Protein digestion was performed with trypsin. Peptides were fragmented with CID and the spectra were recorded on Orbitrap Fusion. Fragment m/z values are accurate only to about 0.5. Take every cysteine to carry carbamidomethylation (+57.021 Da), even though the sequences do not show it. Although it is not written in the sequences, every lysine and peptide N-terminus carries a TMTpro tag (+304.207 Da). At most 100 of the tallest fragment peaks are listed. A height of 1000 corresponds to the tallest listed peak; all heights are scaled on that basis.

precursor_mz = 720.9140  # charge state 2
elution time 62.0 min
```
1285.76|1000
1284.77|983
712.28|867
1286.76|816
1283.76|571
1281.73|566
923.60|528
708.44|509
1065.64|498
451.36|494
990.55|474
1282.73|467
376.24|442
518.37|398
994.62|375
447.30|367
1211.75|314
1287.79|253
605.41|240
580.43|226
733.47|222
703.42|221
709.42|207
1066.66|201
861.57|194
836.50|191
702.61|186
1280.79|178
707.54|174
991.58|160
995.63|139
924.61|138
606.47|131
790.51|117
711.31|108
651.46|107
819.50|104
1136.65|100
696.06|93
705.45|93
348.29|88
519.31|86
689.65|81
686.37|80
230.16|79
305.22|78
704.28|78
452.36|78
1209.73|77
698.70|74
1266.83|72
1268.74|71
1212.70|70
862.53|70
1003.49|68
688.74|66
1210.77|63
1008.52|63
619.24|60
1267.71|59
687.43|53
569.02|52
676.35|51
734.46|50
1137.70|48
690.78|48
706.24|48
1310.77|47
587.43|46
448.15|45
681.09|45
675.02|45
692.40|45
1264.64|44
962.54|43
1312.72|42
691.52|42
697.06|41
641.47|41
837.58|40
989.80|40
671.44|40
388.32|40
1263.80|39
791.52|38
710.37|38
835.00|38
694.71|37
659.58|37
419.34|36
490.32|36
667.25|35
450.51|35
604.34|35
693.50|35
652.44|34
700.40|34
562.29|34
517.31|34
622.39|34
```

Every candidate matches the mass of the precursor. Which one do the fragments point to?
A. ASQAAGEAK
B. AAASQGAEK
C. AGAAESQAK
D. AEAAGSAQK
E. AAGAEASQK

Answer: B
Totals of matched b and y ions: 8 for A, 16 for B, 7 for C, 7 for D and 8 for E.

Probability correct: 99%
Marked peaks:
348.29,a1
376.24,b1
419.34,a2
447.30,b2
448.15,b2 M+1
451.36,y1
452.36,y1 M+1
490.32,a3
518.37,b3
519.31,b3 M+1
580.43,y2
587.43,b4-18
605.41,b4
651.46,y3
652.44,y3 M+1
691.52,y4-17
705.45,a5
708.44,y4
709.42,y4 M+1
712.28,precursor-18^2
733.47,b5
734.46,b5 M+1
790.51,b6
791.52,b6 M+1
819.50,y5-17
836.50,y5
837.58,y5 M+1
861.57,b7
862.53,b7 M+1
923.60,y6
924.61,y6 M+1
962.54,a8
990.55,b8
991.58,b8 M+1
994.62,y7
995.63,y7 M+1
1065.64,y8
1066.66,y8 M+1